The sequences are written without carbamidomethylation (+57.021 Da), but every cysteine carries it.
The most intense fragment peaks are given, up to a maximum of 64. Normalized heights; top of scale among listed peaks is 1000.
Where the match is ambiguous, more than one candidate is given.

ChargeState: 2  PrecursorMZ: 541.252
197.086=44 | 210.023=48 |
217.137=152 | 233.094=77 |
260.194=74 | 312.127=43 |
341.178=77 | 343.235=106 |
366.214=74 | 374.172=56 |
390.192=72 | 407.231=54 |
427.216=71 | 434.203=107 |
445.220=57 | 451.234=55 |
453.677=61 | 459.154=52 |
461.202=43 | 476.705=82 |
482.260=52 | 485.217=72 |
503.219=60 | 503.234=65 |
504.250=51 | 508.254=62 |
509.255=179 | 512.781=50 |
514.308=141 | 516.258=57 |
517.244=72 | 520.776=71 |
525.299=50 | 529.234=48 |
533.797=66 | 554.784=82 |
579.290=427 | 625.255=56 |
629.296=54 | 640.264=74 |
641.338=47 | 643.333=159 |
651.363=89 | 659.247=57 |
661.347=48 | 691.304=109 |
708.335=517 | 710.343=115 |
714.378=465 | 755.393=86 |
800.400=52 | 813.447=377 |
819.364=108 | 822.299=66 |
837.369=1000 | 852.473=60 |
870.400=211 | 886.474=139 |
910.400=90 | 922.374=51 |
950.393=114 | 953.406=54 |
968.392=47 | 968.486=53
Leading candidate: LMEEAGFER (confident, 99%)
Modified residues: none
Intensity explained: 38%
Bonds covered: 5 of 8
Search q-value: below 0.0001
Protein match: ABC transporter, periplasmic substrate-binding protein, hypothetical (BruAb1_0009, Q57G02)
Position in protein: 432-440
Residues the ladder does not order: L1-M2, F7-R9
Assignments:
837.369 → y7
708.335 → y6
579.290 → y5
217.137 → a2
950.393 → y8-H2O
691.304 → y6-NH3
819.364 → y7-H2O
434.203 → y3-NH3
508.254 → y4
503.219 → b4
374.172 → b3
451.234 → y3

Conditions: In terms of species, the sample is from Brucella abortus. The sample: material: cell lysate; extract: Strep-tag affinity pull-down of MpcA (MagStrep XT beads). The digest was prepared with trypsin. For these measurements the instrument was timsTOF Pro.